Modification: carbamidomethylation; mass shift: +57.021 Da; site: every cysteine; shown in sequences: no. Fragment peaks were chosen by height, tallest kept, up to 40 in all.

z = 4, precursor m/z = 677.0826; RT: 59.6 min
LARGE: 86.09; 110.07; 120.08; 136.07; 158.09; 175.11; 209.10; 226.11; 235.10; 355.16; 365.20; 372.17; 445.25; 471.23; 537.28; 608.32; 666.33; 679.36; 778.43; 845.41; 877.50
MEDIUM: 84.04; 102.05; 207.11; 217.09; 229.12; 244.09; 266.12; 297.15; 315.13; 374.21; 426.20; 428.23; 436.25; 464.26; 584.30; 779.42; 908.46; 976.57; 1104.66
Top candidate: AHYVLM[Oxidation]NVEAPQEAIDELETNFR (0.99)
Mods: oxidation on M6
Chemical formula: C118H181N31O40S
Theoretical neutral mass: 2704.2803 Da
Matched intensity: 45%
Bonds covered: 11 of 22
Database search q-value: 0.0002
Order taken from the database: A1-H2, M6-N7, V8-D16, N21-F22
Annotation:
84.04 → immonium E-H2O
86.09 → immonium L/I
158.09 → y1-NH3
175.11 → y1
209.10 → b2
355.16 → PQE internal
372.17 → b3
426.20 → EAPQ internal
436.25 → y3
471.23 → b4
537.28 → y4
584.30 → b5
666.33 → y5
779.42 → y6
845.41 → b7
908.46 → y7

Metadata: Proteins were subjected to digestion with trypsin.